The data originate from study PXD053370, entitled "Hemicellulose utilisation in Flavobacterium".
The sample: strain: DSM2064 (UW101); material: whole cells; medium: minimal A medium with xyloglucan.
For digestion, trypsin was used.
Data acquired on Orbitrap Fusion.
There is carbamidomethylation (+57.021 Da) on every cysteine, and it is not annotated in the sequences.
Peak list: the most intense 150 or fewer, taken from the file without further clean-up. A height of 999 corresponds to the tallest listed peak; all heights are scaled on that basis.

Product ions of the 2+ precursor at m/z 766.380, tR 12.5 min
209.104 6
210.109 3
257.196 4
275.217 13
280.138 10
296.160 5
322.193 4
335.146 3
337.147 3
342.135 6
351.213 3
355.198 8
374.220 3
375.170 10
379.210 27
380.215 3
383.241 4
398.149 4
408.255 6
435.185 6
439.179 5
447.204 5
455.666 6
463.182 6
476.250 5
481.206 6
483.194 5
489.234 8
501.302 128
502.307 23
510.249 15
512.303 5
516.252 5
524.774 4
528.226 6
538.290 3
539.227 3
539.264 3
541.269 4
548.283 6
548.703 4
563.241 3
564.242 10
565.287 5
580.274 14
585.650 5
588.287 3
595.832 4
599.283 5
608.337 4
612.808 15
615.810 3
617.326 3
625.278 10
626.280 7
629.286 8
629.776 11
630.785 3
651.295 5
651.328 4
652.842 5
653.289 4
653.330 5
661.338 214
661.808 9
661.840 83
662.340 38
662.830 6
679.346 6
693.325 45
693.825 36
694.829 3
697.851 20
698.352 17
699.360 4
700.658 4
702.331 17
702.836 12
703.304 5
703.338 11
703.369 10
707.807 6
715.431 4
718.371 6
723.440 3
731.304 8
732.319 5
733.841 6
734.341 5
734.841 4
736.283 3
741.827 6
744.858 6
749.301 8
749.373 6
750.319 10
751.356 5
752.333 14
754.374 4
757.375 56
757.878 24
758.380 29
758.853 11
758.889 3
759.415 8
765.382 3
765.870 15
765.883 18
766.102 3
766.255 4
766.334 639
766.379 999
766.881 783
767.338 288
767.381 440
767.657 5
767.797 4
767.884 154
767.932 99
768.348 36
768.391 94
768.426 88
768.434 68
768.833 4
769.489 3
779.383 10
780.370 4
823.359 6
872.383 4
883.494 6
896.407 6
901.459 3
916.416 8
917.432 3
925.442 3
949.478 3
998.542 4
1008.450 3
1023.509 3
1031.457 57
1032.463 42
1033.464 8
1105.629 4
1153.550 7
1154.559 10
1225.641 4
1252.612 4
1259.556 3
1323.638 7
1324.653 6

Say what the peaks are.
766.379: precursor^2, 766.881: precursor^2 isotope, 767.381: precursor^2 2nd isotope, 767.884: precursor^2 3rd isotope, 501.302: y4, 1031.457: b9, 757.375: precursor-H2O^2, 693.325: b12^2, 1032.463: b9 isotope, 693.825: b12^2 isotope, 758.380: precursor-H2O^2 2nd isotope, 379.210: b4, 757.878: precursor-H2O^2 isotope, 502.307: y4 isotope, 697.851: y12^2, 698.352: y12^2 isotope, 510.249: b5, 280.138: b3, 625.278: b6, 779.383: y6, 375.170: MDK internal, 1154.559: y9 isotope, 629.286: b11^2, 1033.464: b9 2nd isotope, 916.416: b8, 355.198: PEK internal, 626.280: b6 isotope, 1323.638: y11, 1153.550: y9, 1324.653: y11 isotope, 209.104: b2, 653.330: y11-H2O^2, 257.196: y2-H2O, 1252.612: y10, 351.213: a4, 380.215: b4 isotope

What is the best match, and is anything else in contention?
HAAVMDKYDPEKK
Probability: 99%

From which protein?
non-reducing end alpha-L-arabinofuranosidase (abf2, A0AAC9CYP2, Flavobacterium anhuiense), residues 299 to 311; the same sequence is also encoded elsewhere (other genes: 2).

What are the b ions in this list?
b2, b3, b4, b5, b6, b8, b9, b11 and b12.